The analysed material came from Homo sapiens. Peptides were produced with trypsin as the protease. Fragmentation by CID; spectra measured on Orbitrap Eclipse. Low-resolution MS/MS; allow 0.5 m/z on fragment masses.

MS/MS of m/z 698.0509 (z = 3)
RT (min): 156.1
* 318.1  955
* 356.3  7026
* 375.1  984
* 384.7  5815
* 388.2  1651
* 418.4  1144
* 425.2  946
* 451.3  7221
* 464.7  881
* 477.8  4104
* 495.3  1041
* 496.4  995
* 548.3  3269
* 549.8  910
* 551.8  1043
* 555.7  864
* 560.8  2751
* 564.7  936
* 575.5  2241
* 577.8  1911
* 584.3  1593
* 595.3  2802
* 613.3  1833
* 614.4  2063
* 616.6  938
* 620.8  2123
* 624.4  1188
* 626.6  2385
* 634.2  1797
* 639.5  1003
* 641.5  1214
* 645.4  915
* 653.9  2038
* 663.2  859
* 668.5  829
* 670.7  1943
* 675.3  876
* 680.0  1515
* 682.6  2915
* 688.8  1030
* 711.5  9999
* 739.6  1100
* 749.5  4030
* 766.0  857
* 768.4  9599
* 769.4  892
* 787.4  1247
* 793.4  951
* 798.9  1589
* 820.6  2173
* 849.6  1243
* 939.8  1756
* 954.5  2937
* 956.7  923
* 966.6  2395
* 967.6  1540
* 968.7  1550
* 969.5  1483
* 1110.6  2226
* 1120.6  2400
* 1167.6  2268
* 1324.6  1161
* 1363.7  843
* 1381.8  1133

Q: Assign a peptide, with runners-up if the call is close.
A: (ac)-ATPLAVNSAASLWGPYK(tmtpro)
Confidence in the match: 0.99

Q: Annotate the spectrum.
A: 356.3 = y3 2+, 384.7 = y4 2+, 425.2 = b4, 451.3 = y1, 477.8 = y5 2+, 560.8 = b12-H2O 2+, 577.8 = y7 2+, 595.3 = b6, 613.3 = y8 2+, 614.4 = y2, 653.9 = b13-H2O 2+, 711.5 = y3, 749.5 = y11 2+, 768.4 = y4, 769.4 = y4 13C, 798.9 = y12 2+, 939.8 = y15 2+, 954.5 = y5, 1120.6 = b12-H2O, 1363.7 = b14-H2O, 1381.8 = b14

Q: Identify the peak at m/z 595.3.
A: That's b6 at m/z 595.3, in other words the first 6 residues (ATPLAV), charge 1+.

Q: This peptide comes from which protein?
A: Nuclear pore complex protein Nup205 (NUP205, Q92621), residues 2 to 18.

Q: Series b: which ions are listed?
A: b4, b6 and b14.